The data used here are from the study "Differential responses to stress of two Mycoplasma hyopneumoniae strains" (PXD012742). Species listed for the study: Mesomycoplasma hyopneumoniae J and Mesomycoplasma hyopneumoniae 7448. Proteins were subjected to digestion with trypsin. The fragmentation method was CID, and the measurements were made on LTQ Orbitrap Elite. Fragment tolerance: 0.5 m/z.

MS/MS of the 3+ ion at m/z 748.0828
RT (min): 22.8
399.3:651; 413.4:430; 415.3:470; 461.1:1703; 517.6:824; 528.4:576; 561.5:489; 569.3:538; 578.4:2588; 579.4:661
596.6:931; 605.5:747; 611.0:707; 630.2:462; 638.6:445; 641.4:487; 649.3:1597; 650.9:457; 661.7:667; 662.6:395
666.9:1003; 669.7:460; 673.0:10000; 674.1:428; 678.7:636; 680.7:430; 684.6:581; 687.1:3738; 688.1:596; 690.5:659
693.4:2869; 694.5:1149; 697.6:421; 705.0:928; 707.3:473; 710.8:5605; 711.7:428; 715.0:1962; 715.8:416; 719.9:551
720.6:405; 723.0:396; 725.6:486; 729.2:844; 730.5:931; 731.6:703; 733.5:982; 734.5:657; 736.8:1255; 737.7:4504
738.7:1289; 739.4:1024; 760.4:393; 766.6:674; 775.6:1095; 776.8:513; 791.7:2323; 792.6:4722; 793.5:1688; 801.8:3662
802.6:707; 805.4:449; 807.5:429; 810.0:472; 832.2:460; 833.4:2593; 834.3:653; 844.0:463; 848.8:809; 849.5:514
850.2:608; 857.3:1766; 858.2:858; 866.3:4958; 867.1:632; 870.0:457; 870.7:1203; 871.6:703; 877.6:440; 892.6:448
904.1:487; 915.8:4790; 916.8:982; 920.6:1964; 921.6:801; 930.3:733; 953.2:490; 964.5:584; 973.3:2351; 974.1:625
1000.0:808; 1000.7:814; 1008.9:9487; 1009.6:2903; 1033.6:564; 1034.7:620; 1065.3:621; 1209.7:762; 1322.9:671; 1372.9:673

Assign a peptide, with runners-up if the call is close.
ILADVEKTPNGAIKVDQFQR
Assignment confidence: 99%

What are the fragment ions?
| m/z | ion |
|---|---|
| 413.4 | b4 |
| 461.1 | y7^2+ |
| 517.6 | y8^2+ or b15^3+ |
| 578.4 | y4 |
| 579.4 | y4 iso1 |
| 596.6 | b12-H2O^2+ |
| 605.5 | b12^2+ |
| 638.6 | y11^2+ |
| 641.4 | b6 |
| 649.3 | y17^3+ |
| 673.0 | y18^3+ |
| 687.1 | y12^2+ |
| 693.4 | y5 |
| 694.5 | y5 iso1 |
| 710.8 | y19^3+ |
| 737.7 | y13^2+ |
| 775.6 | b15^2+ |
| 792.6 | y6 |
| 793.5 | y6 iso1 |
| 801.8 | y14^2+ |
| 833.4 | b16^2+ |
| 866.3 | y15^2+ |
| 870.7 | b8 |
| 871.6 | b8 iso1 |
| 915.8 | y16^2+ |
| 920.6 | y7 |
| 921.6 | y7 iso1 |
| 973.3 | y17^2+ |
| 1008.9 | y18^2+ |
| 1033.6 | y8 |
| 1034.7 | b19^2+ |
| 1065.3 | y19^2+ |
| 1209.7 | b12 |
| 1322.9 | b13 |
| 1372.9 | y12 |